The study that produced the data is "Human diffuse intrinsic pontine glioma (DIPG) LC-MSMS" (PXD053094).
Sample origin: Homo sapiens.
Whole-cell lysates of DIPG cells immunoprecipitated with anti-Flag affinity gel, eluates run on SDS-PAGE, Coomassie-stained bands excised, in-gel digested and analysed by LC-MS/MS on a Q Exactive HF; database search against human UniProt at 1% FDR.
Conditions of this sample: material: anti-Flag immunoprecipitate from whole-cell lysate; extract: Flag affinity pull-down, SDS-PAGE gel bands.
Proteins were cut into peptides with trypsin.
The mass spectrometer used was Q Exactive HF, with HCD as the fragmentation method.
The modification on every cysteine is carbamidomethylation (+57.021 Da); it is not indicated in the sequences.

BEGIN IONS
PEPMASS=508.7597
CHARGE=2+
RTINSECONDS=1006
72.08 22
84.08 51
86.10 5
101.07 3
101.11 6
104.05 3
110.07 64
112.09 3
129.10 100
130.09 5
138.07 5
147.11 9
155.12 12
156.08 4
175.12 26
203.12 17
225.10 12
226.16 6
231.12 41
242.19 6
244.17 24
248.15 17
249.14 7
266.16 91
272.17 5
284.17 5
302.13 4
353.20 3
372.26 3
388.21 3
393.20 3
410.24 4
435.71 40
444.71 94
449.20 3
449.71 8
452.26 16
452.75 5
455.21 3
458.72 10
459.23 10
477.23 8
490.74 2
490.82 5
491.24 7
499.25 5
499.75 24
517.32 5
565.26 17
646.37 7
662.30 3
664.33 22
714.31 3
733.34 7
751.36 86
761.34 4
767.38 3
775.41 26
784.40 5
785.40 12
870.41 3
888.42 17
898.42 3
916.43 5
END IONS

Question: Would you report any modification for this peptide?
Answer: No, nothing to report.

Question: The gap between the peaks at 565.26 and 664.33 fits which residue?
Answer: Gap: 99.07 | Match: valine (V) | Residue mass: 99.07

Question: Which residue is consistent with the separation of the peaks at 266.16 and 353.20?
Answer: Between the peaks lies a gap of 87.04, matching serine (S), for which the residue mass is 87.03.

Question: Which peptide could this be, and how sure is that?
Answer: KHSVSTSDR - firm, 99%

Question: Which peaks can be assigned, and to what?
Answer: 72.08 -> V immonium; 84.08 -> K-NH3 immonium; 101.11 -> a1; 110.07 -> H immonium; 112.09 -> R-NH3 immonium; 175.12 -> y1; 225.10 -> internal-HS; 248.15 -> b2-H2O; 249.14 -> b2-NH3; 266.16 -> b2; 353.20 -> b3; 435.71 -> y8-H2O++; 444.71 -> y8++; 452.26 -> b4; 499.75 -> precursor-H2O++; 565.26 -> y5; 664.33 -> y6; 733.34 -> y7-H2O; 751.36 -> y7; 870.41 -> y8-H2O; 888.42 -> y8

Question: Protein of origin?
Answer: ATP-dependent DNA helicase DDX31 (DDX31, Q9H8H2), residues 183 to 191.

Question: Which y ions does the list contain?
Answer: y1, y5, y6, y7 and y8.

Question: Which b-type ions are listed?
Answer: b2, b3 and b4.